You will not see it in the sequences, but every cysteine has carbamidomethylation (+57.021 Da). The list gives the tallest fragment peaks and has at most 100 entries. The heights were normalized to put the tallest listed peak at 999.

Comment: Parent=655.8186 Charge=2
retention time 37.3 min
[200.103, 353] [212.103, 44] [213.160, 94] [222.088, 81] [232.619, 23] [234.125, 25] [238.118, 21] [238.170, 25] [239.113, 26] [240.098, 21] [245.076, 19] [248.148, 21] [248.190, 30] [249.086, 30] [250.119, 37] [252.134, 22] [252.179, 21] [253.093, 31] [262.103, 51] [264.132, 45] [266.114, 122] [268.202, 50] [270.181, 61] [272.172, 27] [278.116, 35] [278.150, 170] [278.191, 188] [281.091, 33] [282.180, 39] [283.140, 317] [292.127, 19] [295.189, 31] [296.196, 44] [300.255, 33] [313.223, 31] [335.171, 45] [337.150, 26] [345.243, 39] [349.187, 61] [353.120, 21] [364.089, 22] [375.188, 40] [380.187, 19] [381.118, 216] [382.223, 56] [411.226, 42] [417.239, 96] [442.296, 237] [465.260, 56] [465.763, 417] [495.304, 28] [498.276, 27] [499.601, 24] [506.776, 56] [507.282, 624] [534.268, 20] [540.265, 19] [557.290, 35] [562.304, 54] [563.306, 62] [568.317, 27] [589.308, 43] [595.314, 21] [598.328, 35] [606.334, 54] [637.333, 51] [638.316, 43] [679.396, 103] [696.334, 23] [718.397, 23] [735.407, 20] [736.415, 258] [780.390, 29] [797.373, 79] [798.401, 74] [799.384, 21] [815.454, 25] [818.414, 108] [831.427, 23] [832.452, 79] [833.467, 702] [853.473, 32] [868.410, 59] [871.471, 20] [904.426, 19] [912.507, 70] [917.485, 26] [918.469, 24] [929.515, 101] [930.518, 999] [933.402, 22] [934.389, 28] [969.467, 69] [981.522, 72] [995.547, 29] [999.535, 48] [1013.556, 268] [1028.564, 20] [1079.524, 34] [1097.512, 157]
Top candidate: AQT(+79.97)PPGPSLSGSK(+4.03) [0.99]
Mods: phosphorylation on T3 and a SILAC label on K13
Residues the ladder does not order: A1-Q2, P7-S8, S12-K13
Annotated peaks: b2 (200.103); y2 (238.170); int PPG (252.134); b3-H3PO4 (283.140); y3 (295.189); int PPGP (349.187); a3 (353.120); b3-NH3 (364.089); b3 (381.118); y4 (382.223); y9^2 (417.239); y10^2 (465.763); y5 (495.304); y11-H3PO4^2 (507.282); b6-H3PO4 (534.268); y7 (679.396); y8-H2O (718.397); y8 (736.415); y9-H2O (815.454); b9-H3PO4 (831.427); y9 (833.467); y10-H2O (912.507); b10-H3PO4 (918.469); y10 (930.518); y11-H3PO4 (1013.556)

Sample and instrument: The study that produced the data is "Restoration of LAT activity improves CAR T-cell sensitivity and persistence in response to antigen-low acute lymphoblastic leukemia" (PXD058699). Species of origin: Homo sapiens. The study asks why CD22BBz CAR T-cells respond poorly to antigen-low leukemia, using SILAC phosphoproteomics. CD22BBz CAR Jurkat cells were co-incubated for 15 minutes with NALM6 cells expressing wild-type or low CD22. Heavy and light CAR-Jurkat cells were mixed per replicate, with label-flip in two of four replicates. The protease used was trypsin. Recorded with HCD fragmentation (instrument: Q Exactive HF-X).